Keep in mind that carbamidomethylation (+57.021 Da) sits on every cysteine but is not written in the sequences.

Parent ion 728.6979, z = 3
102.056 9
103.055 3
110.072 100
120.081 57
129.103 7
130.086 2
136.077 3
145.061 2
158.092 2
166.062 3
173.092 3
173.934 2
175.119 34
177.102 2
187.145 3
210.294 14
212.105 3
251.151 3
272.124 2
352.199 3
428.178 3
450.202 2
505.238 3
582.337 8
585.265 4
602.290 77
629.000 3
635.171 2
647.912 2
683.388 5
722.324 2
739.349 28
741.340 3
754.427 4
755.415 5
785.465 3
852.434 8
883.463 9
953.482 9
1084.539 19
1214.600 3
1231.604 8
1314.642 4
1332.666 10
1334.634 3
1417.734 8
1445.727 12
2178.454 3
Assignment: [+42.0106]-RVQGVTAESGGFTIHPNTDR - likely
Annotated peaks:
175.119,y1
505.238,y4
602.290,y5
739.349,y6
852.434,y7
953.482,y8
1214.600,y11
582.337,b5
683.388,b6
754.427,b7
883.463,b8
1084.539,b11
1231.604,b12
1332.666,b13
158.092,y1-NH3
585.265,y5-NH3
722.324,y6-NH3
1314.642,b13-H2O
145.061,internal-SG
173.092,internal-TA
212.105,internal-PN
251.151,internal-IH
352.199,internal-TIH
428.178,internal-PNTD
102.056,E immonium
110.072,H immonium
120.081,F immonium

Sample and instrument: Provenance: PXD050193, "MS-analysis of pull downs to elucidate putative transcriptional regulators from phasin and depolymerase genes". The sample derives from Cupriavidus necator H16. The sample: strain: Re2058/pCB113 (derived from H16); material: promoter pull-down eluate from crude protein extract; medium: mineral salts medium with canola oil and urea; treatment: promoter DNA pull-down. The proteins underwent trypsin digestion. The peptides were measured on Q Exactive HF. These are deconvoluted peaks, so an ion of higher charge, the precursor included, can appear at its 1+ m/z.